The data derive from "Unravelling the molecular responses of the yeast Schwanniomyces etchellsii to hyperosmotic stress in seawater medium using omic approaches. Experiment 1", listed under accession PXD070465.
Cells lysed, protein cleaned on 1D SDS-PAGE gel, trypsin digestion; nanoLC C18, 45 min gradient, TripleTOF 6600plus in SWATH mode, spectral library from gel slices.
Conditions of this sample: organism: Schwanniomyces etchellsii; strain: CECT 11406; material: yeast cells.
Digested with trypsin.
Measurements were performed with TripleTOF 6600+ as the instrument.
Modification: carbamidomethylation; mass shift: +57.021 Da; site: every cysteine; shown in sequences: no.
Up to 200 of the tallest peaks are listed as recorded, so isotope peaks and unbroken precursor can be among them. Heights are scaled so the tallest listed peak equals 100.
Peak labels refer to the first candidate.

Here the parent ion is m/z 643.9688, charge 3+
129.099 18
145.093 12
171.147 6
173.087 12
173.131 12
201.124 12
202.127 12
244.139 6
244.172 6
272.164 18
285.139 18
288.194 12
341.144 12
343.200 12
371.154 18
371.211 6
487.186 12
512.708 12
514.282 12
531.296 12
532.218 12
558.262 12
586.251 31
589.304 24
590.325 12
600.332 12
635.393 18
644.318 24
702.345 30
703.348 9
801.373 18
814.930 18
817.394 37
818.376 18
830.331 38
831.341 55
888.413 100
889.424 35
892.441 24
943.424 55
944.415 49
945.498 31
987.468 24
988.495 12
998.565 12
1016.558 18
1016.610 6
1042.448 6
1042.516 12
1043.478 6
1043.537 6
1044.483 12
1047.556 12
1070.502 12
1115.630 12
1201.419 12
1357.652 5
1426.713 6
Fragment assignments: y4 531.30; y6 +NG 702.35; y7 +D 817.39; y8 +A 888.41; y9 +V 987.47; b2 +HF 285.14; b4 +SD 487.19; b5 +V 586.25; b7 +ED 830.33; b8 +L 943.42; a5 558.26; y6 M+1 703.35; y8 M+1 889.42
First choice: HFSDVEDLVADNGELNR
Reliability: 99%
Could also be: none
Precursor error: -1.0 ppm | Precursor neutral mass: 1928.885 Da